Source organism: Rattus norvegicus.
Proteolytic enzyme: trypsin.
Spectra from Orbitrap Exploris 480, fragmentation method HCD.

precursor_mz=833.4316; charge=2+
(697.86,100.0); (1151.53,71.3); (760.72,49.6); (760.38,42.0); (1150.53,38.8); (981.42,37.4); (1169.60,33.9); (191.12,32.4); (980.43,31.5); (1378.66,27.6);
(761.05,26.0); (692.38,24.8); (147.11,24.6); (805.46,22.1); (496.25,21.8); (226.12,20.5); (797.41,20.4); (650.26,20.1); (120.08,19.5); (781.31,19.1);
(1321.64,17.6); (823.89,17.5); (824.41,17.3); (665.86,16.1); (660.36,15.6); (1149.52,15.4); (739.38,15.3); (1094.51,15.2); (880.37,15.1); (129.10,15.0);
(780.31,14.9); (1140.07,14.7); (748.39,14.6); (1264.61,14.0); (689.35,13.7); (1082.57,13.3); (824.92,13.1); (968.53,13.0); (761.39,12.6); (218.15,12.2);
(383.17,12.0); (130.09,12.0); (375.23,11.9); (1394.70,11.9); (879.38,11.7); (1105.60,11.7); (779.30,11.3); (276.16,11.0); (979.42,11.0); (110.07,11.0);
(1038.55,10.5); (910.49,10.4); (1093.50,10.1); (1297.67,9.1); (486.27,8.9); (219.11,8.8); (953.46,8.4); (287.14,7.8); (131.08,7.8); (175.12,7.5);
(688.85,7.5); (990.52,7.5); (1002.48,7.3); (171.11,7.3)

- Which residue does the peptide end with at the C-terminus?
  R = arginine.

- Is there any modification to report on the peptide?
  Yes, it is modified: oxidation on M11.

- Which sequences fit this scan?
  LGTPQSNYLGM[+15.9949]LVTR (90%)

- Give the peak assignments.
  697.86  y12++
1169.60  y10
692.38  y6
805.46  y7
665.86  y12-CH4SO++
739.38  y13-H2O++
748.39  y13++
689.35  y12-NH3++
1082.57  y9
824.92  parent-NH3++
968.53  y8
1394.70  y12
1105.60  y10-CH4SO
276.16  y2
1297.67  y11
175.12  y1
688.85  y12-H2O++
171.11  b2

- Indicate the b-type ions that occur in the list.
  b2.

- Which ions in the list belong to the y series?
  y1, y2, y6, y7, y8, y9, y10, y11, y12 and y13.

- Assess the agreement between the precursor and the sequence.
  We calculate m/z 833.4351, so the error is -4.2 ppm.

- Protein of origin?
  Peroxisomal acyl-coenzyme A oxidase 2 (Acox2, P97562), residues 283 to 297.